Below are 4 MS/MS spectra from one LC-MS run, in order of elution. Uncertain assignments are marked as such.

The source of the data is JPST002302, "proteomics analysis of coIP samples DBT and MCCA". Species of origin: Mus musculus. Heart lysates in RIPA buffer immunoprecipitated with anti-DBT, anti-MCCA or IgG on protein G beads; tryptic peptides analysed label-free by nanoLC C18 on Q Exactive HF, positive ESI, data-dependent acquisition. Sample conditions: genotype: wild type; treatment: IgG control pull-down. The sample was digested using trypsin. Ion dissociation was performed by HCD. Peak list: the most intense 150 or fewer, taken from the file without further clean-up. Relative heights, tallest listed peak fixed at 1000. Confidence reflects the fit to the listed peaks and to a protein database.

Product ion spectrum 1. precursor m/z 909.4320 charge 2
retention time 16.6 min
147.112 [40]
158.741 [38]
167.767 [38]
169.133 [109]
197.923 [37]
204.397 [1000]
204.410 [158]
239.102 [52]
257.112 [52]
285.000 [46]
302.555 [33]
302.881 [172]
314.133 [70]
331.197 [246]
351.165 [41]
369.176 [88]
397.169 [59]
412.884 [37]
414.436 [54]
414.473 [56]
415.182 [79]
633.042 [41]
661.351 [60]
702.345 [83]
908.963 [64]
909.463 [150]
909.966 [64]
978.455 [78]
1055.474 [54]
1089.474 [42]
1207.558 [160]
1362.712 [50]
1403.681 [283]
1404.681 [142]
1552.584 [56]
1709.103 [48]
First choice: [Acetyl]-VDGTPVTQGMETTQPSK - 0.80
Precursor neutral mass: 1816.849 Da
Matched peaks:
- y13, 1403.681
- y3, 331.197
- y11, 1207.558
- y13 13C, 1404.681
- y13^2, 702.345
- b4, 415.182
- y9, 978.455
- b3, 314.133
- y6, 661.351
- b4-18, 397.169
- b2, 257.112
- b2-18, 239.102
- y10-17, 1089.474
- y1, 147.112

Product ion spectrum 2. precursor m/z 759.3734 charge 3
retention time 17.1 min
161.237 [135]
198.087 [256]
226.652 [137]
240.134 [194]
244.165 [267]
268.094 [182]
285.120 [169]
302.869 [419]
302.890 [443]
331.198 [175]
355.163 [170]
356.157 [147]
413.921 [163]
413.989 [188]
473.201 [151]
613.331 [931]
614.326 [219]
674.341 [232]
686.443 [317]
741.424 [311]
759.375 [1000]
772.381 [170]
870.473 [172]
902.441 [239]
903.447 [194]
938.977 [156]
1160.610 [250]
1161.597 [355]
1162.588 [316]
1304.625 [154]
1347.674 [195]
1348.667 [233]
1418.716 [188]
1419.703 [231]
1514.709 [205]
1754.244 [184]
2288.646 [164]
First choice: ASQNVGSDVAWYQQ[Deamidated]KPGQSPK - 0.85
Calculated mass: 2275.0869 Da | Precursor neutral mass: 2275.098 Da
Matched peaks:
- p^3, 759.375
- y6, 613.331
- y10, 1161.597
- y7, 741.424
- y2, 244.165
- y11 13C, 1348.667
- y11^2, 674.341
- y11, 1347.674
- y12, 1418.716
- y3, 331.198
- y8, 870.473

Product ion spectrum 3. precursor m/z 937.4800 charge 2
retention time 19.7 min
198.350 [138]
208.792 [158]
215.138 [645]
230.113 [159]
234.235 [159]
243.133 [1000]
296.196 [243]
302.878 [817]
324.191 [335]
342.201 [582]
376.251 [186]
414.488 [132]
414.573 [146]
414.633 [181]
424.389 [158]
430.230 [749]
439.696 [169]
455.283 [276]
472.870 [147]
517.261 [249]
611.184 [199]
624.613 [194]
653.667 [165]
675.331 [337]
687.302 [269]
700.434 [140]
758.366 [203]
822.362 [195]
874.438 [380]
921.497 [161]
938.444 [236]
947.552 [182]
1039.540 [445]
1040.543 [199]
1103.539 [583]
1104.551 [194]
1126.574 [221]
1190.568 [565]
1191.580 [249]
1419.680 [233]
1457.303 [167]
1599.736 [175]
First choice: Q[Deamidated]IVLTQSPAIM[Oxidation]SASPGEK - 0.50 / Q[Deamidated]IVLTQSPALM[Oxidation]SASPGEK - 0.50
Precursor neutral mass: 1872.945 Da
Matched peaks (first sequence):
- b2, 243.133
- y4, 430.230
- a2, 215.138
- y11, 1103.539
- b3, 342.201
- y12, 1190.568
- y11-64, 1039.540
- y7, 675.331
- b3-18, 324.191
- b4, 455.283
- y5, 517.261
- y12 13C, 1191.580
- y14, 1419.680
- y12-64, 1126.574
- y15-17^2, 758.366
- y11-64 13C, 1040.543
- y8, 822.362
- y11 13C, 1104.551
- b9-18, 921.497
- int. TQ, 230.113

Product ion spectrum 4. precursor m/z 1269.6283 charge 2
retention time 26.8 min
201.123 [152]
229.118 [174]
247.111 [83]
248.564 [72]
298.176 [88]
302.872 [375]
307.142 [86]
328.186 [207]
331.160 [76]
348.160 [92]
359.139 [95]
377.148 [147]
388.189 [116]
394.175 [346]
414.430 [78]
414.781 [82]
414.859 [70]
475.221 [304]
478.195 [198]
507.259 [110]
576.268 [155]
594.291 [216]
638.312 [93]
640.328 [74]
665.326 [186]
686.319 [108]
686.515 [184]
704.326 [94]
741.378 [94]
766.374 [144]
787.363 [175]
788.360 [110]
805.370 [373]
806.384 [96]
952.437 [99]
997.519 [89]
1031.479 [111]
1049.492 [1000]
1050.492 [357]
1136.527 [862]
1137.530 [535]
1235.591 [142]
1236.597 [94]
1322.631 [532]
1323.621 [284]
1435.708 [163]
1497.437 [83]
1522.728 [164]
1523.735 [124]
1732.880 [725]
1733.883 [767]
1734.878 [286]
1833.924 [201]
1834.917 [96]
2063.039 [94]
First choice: DIVM[Oxidation]TQTAPSALVTPGESVSISC[Carbamidomethyl]R selected as M+3 - 0.75
Precursor neutral mass: 2537.242 Da (M+3 peak)
Matched peaks:
- b7, 805.370
- b4, 475.221
- b3, 328.186
- b7-18, 787.363
- b2, 229.118
- b5, 576.268
- a2, 201.123
- b7-18 13C, 788.360
- b6-18, 686.319
- b7-64, 741.378
- b6, 704.326
- b6-64, 640.328